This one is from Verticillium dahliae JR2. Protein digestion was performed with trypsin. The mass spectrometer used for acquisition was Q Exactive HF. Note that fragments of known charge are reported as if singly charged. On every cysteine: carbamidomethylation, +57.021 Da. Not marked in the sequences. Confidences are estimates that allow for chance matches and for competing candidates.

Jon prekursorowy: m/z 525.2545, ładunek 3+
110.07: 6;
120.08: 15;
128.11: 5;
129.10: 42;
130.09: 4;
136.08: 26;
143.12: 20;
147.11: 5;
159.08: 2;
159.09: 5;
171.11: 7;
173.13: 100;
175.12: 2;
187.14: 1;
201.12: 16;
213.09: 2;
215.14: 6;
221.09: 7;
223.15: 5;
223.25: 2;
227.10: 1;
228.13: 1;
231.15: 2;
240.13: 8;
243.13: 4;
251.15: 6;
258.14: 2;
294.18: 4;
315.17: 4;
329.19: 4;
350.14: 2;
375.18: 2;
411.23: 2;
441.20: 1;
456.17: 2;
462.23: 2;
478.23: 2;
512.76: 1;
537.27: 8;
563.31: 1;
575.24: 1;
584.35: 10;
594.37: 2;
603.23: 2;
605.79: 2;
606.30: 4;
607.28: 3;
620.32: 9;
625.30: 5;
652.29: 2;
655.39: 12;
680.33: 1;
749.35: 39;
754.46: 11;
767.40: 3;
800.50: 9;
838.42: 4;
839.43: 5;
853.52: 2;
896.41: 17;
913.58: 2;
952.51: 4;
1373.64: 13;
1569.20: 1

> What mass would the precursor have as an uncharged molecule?
1572.742 Da. Working: subtract the proton mass 1.00728 from the m/z, then multiply by 3.

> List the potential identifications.
SIYGEKFPDENFK
Confidence: 99%
Next best: none close

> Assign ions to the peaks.
y(1) +K = 147.11; y(2) +F = 294.18; y(4) +EN = 537.27; y(5) +D = 652.29; y(6) +P = 749.35; y(6) 2+ = 375.18; y(7) +F = 896.41; y(8) 2+ +K = 512.76; y(10) 2+ +GE = 605.79; y(11) +Y = 1373.64; b(2) +SI = 201.12; y(1)-H2O = 129.10; y(1)-NH3 = 130.09; a(2) = 173.13; int. PD = 213.09; int. YG = 221.09; int. EK-H2O = 240.13; int. EK = 258.14; int. GEK = 315.17; int. YGE = 350.14; int. PDEN = 456.17; int. GEKF = 462.23; int. YGEK = 478.23; immonium F = 120.08; immonium Y = 136.08

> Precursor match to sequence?
Taking 525.2560 as the calculated m/z, the error equals -2.8 ppm.

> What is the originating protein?
Peptidyl-prolyl cis-trans isomerase (BJF96_g1424, A0AA44WQ69), residues 109 to 121; number of other genes with the same peptide: 1.